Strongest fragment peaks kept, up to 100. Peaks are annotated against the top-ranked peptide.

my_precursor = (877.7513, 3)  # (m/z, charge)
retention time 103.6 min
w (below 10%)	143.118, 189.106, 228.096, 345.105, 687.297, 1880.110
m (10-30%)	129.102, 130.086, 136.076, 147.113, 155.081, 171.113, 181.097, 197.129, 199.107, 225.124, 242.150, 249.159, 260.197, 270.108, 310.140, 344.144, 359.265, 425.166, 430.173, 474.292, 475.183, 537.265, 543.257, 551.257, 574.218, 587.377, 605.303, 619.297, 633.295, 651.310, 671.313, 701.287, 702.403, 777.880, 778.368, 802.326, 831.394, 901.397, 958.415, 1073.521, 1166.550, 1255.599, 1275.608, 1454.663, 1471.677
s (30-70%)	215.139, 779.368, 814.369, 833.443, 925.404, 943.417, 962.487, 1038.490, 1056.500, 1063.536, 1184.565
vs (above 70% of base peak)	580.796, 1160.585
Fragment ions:
- 129.102: y1-H2O
- 130.086: y1-NH3
- 136.076: imm(Y)
- 147.113: y1
- 171.113: int. PT-CO
- 181.097: int. PT-H2O
- 199.107: int. PT
- 215.139: a2
- 225.124: b2-H2O
- 242.150: int. LQ
- 260.197: y2
- 344.144: int. DLD
- 359.265: y3
- 430.173: int. HYE
- 474.292: y4
- 475.183: int. MDLD
- 543.257: int. HYEL
- 574.218: int. PTEMD
- 580.796: y10++
- 587.377: y5
- 619.297: b11-H2O++
- 633.295: b6-H2O
- 651.310: b6
- 687.297: int. PTEMDL
- 702.403: y6
- 814.369: b7
- 833.443: y7
- 925.404: b8-H2O
- 943.417: b8
- 962.487: y8
- 1038.490: b9-H2O
- 1056.500: b9
- 1063.536: y9
- 1160.585: y10
- 1166.550: b10-H2O
- 1184.565: b10
- 1255.599: b11
- 1275.608: y11
- 1471.677: b13
Best candidate: ELDGVHYELQATDPTEMDLDVIK
Assignment confidence: very strong
Mods: none
Mass error: -3.8 ppm
Cleavages seen: 17 of 22
Observed mass: 2630.232 Da

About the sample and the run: The sample originates from Marchantia polymorpha. The protein sample was treated with trypsin for digestion. Spectra from Orbitrap Exploris 480, fragmentation method HCD.